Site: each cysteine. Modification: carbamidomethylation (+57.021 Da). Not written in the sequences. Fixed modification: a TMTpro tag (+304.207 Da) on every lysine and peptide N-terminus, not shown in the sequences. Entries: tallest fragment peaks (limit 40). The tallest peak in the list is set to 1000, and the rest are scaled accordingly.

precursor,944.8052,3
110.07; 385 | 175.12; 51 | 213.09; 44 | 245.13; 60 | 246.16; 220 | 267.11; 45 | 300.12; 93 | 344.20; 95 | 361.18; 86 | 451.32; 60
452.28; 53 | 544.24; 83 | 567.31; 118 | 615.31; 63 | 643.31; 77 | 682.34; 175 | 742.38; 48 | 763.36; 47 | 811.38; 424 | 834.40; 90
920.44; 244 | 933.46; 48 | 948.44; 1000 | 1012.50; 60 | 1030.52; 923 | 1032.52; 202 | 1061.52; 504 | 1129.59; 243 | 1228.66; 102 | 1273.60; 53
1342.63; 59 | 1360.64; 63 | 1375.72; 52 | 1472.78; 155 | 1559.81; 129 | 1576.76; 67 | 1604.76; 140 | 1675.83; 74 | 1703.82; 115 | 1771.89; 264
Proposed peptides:
#1 FN(deam)DEHIPDSPFVVPVASLSDDAR [secure]
PTMs: deamidation on N2; Molecular formula: C120[13C]7H191N29[15N]2O42; Calculated monoisotopic mass: 2831.3938 Da; Mass error: -0.0 ppm; Share of listed intensity explained: 95%; Taxon: Python bivittatus; Measured neutral mass: 2831.394 Da
Peak annotations: 175.12 = y1, 246.16 = y2, 361.18 = y3, 763.36 = y7, 834.40 = y8, 933.46 = y9, 1030.52 = y10, 1129.59 = y11, 1228.66 = y12, 1375.72 = y13, 1472.78 = y14, 1559.81 = y15, 1771.89 = y17, 452.28 = b1, 567.31 = b2, 682.34 = b3, 811.38 = b4, 948.44 = b5, 1061.52 = b6, 1273.60 = b8, 1360.64 = b9, 1604.76 = b11, 1703.82 = b12, 1012.50 = y10-H2O, 1342.63 = b9-H2O, 920.44 = a5, 1576.76 = a11, 1675.83 = a12, 213.09 = internal PD, 245.13 = internal PF, 267.11 = internal EH, 300.12 = internal PDS, 344.20 = internal PFV, 544.24 = internal PDSPF, 643.31 = internal PDSPFV, 110.07 = Imm-H

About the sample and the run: Derived from Python bivittatus. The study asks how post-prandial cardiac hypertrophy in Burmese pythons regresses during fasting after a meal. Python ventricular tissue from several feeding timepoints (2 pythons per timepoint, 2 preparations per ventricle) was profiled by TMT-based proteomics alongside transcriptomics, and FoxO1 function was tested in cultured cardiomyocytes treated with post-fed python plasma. Recorded for this sample: material: heart ventricle tissue; mixed: pooled feeding timepoints (TMT multiplex). Proteins were cut into peptides with trypsin. MS/MS acquired on Q Exactive HF-X. Fragments with a clear isotope pattern were recalculated as singly charged ions.